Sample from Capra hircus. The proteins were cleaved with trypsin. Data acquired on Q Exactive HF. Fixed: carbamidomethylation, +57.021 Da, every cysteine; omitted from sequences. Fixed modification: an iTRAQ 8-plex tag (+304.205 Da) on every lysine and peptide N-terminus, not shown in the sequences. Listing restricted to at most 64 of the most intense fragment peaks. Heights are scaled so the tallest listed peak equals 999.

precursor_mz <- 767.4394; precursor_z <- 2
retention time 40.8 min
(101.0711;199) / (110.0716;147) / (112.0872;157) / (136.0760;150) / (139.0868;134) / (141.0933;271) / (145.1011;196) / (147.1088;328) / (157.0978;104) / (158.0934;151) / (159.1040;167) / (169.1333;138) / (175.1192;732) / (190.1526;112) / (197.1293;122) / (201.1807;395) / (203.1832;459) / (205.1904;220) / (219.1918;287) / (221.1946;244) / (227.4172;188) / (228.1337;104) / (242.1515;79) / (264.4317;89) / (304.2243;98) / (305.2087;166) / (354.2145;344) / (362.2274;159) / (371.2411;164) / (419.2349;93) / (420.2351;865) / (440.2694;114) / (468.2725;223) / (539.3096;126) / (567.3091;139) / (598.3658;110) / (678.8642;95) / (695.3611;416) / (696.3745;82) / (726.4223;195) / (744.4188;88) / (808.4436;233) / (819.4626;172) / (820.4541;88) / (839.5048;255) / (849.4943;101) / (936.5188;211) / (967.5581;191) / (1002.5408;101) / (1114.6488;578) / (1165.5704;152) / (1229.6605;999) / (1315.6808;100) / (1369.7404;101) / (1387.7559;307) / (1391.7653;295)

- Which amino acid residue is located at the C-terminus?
  Residue: arginine (R).

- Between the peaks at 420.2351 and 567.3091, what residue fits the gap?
  A gap of 147.0740 fits phenylalanine (F), residue mass 147.0684.

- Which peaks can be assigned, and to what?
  {"immonium Q": 101.07, "immonium R-17": 112.09, "y1-17": 158.09, "y1": 175.12, "y3-17": 354.21, "y3": 371.24, "b1": 420.24, "a2": 539.31, "b2": 567.31, "y5": 598.37, "b3": 695.36, "y6": 726.42, "b4": 808.44, "y7": 839.50, "b5": 936.52, "y8": 967.56, "y9": 1114.65}

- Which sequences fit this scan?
  DFQIQVQPVR, probability 0.99

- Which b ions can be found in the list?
  b1, b2, b3, b4 and b5.